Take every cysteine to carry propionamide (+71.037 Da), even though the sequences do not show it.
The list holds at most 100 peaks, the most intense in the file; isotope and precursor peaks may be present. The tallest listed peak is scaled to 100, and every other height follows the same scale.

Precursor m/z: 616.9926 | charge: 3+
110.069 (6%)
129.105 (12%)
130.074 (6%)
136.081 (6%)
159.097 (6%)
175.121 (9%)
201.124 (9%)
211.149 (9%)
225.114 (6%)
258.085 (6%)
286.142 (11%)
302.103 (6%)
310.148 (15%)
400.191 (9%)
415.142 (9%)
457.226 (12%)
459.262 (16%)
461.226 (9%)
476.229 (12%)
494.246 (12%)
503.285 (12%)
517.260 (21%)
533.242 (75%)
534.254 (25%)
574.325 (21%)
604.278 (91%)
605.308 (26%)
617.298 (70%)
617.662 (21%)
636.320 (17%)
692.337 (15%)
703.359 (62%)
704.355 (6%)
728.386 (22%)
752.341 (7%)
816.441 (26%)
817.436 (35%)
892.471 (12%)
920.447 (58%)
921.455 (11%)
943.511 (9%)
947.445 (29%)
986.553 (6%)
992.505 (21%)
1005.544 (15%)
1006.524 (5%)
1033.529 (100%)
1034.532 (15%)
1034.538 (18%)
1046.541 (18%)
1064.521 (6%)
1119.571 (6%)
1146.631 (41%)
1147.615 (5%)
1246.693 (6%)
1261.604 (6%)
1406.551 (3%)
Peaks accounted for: [(175.121, "y1"), (225.114, "b3 2+"), (476.229, "y3"), (517.260, "b9 2+"), (533.242, "y4"), (604.278, "y5"), (703.359, "y6"), (816.441, "y7"), (920.447, "b8"), (921.455, "b8 13C"), (986.553, "y9"), (1005.544, "a9"), (1033.529, "b9"), (1034.532, "b9 13C"), (1034.538, "b9 13C"), (1146.631, "b10")]
Match: YREELTAGILVAGWDR
Match confidence: high
Molecular formula: C83H129N23O25
Theoretical neutral mass: 1847.9530 Da
Error: +1.6 ppm
Matched intensity: 50%
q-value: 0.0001

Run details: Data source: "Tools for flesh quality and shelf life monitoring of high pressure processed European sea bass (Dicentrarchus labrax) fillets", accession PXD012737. Species: Dicentrarchus labrax. Recorded for this sample: run type: pooled QC. Proteolysis: trypsin. Spectra from TripleTOF 5600.